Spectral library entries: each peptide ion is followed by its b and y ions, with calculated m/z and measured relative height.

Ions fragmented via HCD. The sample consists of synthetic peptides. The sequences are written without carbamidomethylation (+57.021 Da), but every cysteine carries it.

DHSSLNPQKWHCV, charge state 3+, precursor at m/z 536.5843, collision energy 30
<peaks>
118.086   50 (y1)
253.093   999 (b2)
278.117   509 (y2)
327.646   30 (b6^2)
340.125   170 (b3)
365.179   40 (y5^2)
376.172   70 (b7^2)
415.176   250 (y3)
427.157   160 (b4)
429.208   40 (y6^2)
477.734   839 (y7^2)
534.756   90 (y8^2)
540.241   240 (b5)
591.298   40 (y9^2)
597.289   20 (b10^2)
601.255   270 (y4)
634.814   110 (y10^2)
654.284   549 (b6)
665.818   150 (b11^2)
678.330   509 (y11^2)
729.350   300 (y5)
745.833   30 (b12^2)
751.337   20 (b7)
857.409   60 (y6)
879.396   50 (b8)
954.461   220 (y7)
1068.504   20 (y8)
1193.570   10 (b10)
</peaks>

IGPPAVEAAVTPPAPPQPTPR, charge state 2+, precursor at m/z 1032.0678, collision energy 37
<peaks>
171.113   40 (b2)
175.119   70 (y1)
268.166   90 (b3)
272.172   50 (y2)
365.218   310 (b4)
436.255   110 (b5)
470.272   100 (y4)
529.293   30 (y10^2)
535.324   70 (b6)
664.366   30 (b7)
695.383   50 (y6)
735.404   120 (b8)
792.436   370 (y7)
806.441   40 (b9)
863.473   20 (y8)
905.509   30 (b10)
947.015   30 (y19^2)
960.526   100 (y9)
1057.579   999 (y10)
1158.627   370 (y11)
1257.695   240 (y12)
1328.732   200 (y13)
1399.769   170 (y14)
1528.812   170 (y15)
1627.880   30 (y16)
1795.970   70 (y18)
</peaks>

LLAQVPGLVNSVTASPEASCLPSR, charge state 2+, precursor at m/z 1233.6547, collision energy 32
<peaks>
175.119   72 (y1)
227.175   639 (b2)
262.151   21 (y2)
298.213   258 (b3)
359.204   391 (y3)
426.271   700 (b4)
472.288   82 (y4)
525.340   391 (b5)
632.318   113 (y5)
679.414   41 (b7)
719.350   144 (y6)
790.388   216 (y7)
792.498   124 (b8)
919.430   21 (y8)
971.489   433 (y19^2)
1016.483   690 (y9)
1021.023   51 (y20^2)
1092.641   21 (b11)
1103.515   484 (y10)
1174.552   288 (y11)
1275.600   659 (y12)
1374.668   155 (y13)
1461.700   196 (y14)
1575.743   422 (y15)
1674.812   206 (y16)
1787.896   31 (y17)
1844.917   72 (y18)
1941.970   999 (y19)
</peaks>

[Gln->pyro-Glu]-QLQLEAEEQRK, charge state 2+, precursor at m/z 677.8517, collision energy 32
<peaks>
147.113   20 (y1)
225.123   140 (b2)
303.214   40 (y2)
353.182   999 (b3)
380.701   30 (y6^2)
431.272   110 (y3)
445.222   40 (y7^2)
466.266   150 (b4)
501.764   90 (y8^2)
560.315   120 (y4)
565.794   30 (y9^2)
595.309   60 (b5)
666.346   20 (b6)
689.358   180 (y5)
760.395   480 (y6)
889.437   380 (y7)
1002.521   170 (y8)
1208.591   10 (b10)
</peaks>

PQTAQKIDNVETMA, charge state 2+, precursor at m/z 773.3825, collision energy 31
<peaks>
221.095   539 (y2)
226.119   999 (b2)
322.143   270 (y3)
327.166   280 (b3)
398.203   240 (b4)
441.738   160 (b8^2)
498.759   180 (b9^2)
526.262   500 (b5)
548.293   150 (b10^2)
612.815   260 (b11^2)
663.338   549 (b12^2)
767.441   200 (b7)
882.468   270 (b8)
996.511   110 (b9)
1095.579   370 (b10)
1224.622   400 (b11)
1320.646   240 (y12)
1325.670   200 (b12)
</peaks>

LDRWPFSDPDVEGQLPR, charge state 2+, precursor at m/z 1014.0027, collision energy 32
<peaks>
175.119   30 (y1)
272.172   70 (y2)
385.219   130 (b3)
570.336   140 (y5)
699.378   10 (y6)
729.338   40 (b12^2)
798.447   290 (y7)
821.878   30 (b14^2)
899.947   340 (y15^2)
902.452   10 (b7)
1010.527   999 (y9)
1017.479   919 (b8)
1212.585   10 (y11)
1229.559   120 (b10)
1456.707   70 (y13)
1457.670   80 (b12)
1642.750   10 (b14)
</peaks>

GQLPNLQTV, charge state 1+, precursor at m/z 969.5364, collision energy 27
<peaks>
186.087   30 (b2)
299.171   50 (b3)
347.193   30 (y3)
460.277   20 (y4)
510.267   60 (b5)
623.351   300 (b6)
671.372   999 (y6)
751.410   220 (b7)
784.456   200 (y7)
852.457   110 (b8)
</peaks>

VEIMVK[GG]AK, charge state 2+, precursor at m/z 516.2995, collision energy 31
<peaks>
147.113   90 (y1)
218.150   80 (y2)
229.118   999 (b2)
342.202   210 (b3)
345.702   20 (y5^2)
402.244   70 (y6^2)
460.288   340 (y3)
466.765   10 (y7^2)
473.243   100 (b4)
559.356   490 (y4)
572.311   20 (b5)
690.397   739 (y5)
803.481   909 (y6)
932.523   210 (y7)
</peaks>

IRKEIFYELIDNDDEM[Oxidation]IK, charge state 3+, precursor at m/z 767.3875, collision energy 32
<peaks>
147.113   90 (y1)
260.197   70 (y2)
270.192   60 (b2)
394.245   40 (b6^2)
398.287   40 (b3)
407.232   140 (y3)
475.777   90 (b7^2)
527.330   140 (b4)
536.275   170 (y4)
540.298   410 (b8^2)
554.745   20 (y9^2)
596.840   559 (b9^2)
640.414   300 (b5)
651.302   160 (y5)
653.382   50 (b10^2)
710.895   60 (b11^2)
766.329   160 (y6)
767.917   90 (b12^2)
787.482   280 (b6)
825.430   20 (b13^2)
880.372   320 (y7)
882.944   10 (b14^2)
947.465   20 (b15^2)
950.546   170 (b7)
995.399   999 (y8)
1079.588   589 (b8)
1108.483   460 (y9)
1192.672   340 (b9)
1221.567   170 (y10)
1305.757   40 (b10)
1350.609   50 (y11)
1420.783   20 (b11)
</peaks>

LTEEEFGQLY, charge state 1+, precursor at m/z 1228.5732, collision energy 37
<peaks>
182.081   473 (y1)
215.139   999 (b2)
295.165   263 (y2)
344.182   508 (b3)
473.224   771 (b4)
602.267   350 (b5)
749.335   70 (b6)
806.357   35 (b7)
</peaks>

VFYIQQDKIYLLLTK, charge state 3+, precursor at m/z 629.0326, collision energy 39
<peaks>
147.113   509 (y1)
247.144   609 (b2)
248.160   999 (y2)
361.245   390 (y3)
410.207   90 (b3)
474.329   270 (y4)
496.331   20 (y8^2)
568.311   40 (b9^2)
587.413   160 (y5)
617.874   20 (y10^2)
681.903   40 (y11^2)
738.445   70 (y12^2)
750.476   250 (y6)
819.977   40 (y13^2)
863.560   130 (y7)
893.511   10 (y14^2)
991.655   70 (y8)
1106.682   90 (y9)
1234.741   90 (y10)
1362.799   50 (y11)
</peaks>

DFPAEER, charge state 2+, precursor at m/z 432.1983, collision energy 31
<peaks>
175.119   80 (y1)
263.103   50 (b2)
301.151   999 (y5^2)
304.162   140 (y2)
433.204   150 (y3)
504.241   420 (y4)
601.294   929 (y5)
</peaks>

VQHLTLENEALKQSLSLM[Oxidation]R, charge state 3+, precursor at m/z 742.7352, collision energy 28
<peaks>
175.119   50 (y1)
228.134   350 (b2)
365.193   599 (b3)
478.277   200 (b4)
489.774   150 (y8^2)
522.270   200 (y4)
532.772   100 (b9^2)
581.834   100 (y10^2)
646.356   150 (y11^2)
703.377   100 (y12^2)
722.387   300 (y6)
752.910   100 (b13^2)
767.898   100 (y13^2)
821.452   100 (b7)
824.440   300 (y14^2)
850.445   449 (y7)
874.964   849 (y15^2)
931.506   749 (y16^2)
978.540   150 (y8)
1000.036   999 (y17^2)
1135.574   150 (b10)
1248.658   150 (b11)
</peaks>